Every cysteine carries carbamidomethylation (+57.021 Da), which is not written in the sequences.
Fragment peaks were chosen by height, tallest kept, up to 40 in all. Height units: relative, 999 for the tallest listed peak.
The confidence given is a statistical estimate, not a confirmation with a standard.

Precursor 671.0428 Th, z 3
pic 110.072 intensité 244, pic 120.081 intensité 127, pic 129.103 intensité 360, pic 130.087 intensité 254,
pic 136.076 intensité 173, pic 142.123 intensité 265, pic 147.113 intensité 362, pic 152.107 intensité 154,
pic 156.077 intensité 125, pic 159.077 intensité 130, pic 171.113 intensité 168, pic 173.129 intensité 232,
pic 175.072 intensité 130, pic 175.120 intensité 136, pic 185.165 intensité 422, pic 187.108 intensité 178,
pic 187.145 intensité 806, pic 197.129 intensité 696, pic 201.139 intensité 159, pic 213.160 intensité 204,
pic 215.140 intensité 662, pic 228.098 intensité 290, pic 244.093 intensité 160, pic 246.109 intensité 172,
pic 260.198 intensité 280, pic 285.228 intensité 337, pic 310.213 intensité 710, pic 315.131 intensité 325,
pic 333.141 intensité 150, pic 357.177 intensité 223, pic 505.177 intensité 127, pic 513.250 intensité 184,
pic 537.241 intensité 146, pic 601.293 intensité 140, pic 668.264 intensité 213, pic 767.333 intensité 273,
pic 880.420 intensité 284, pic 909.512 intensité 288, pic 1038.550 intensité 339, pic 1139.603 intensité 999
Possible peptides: {"LTLVSSASITEGGAHDVILK": 0.90}
Modifications: none; Formula: C88H151N23O30; Calculated mass: 2010.0997 Da; Error: +3.4 ppm; Matched intensity: 70%; Measured neutral mass: 2010.107 Da
Marked peaks:
m/z 110.072: imm. H
m/z 129.103: y1-H2O
m/z 130.087: y1-NH3
m/z 147.113: y1
m/z 159.077: internal SA
m/z 175.072: internal SS
m/z 185.165: internal LV-CO
m/z 187.108: internal VS
m/z 187.145: y3 2+
m/z 197.129: b2-H2O
m/z 213.160: internal LV
m/z 215.140: b2
m/z 228.098: internal SSA-H2O
m/z 244.093: internal EGG
m/z 246.109: internal SSA
m/z 260.198: y2
m/z 310.213: b3-H2O
m/z 315.131: internal EGGA
m/z 333.141: internal SSAS
m/z 909.512: y9
m/z 1038.550: y10
m/z 1139.603: y11

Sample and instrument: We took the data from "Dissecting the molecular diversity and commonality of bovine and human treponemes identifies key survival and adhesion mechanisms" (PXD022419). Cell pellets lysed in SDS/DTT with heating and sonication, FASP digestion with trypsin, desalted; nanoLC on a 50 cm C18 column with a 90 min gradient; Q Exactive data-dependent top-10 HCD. Conditions of this sample: material: cell pellet. Digestion of the proteins employed trypsin. The peptides were measured on Q Exactive.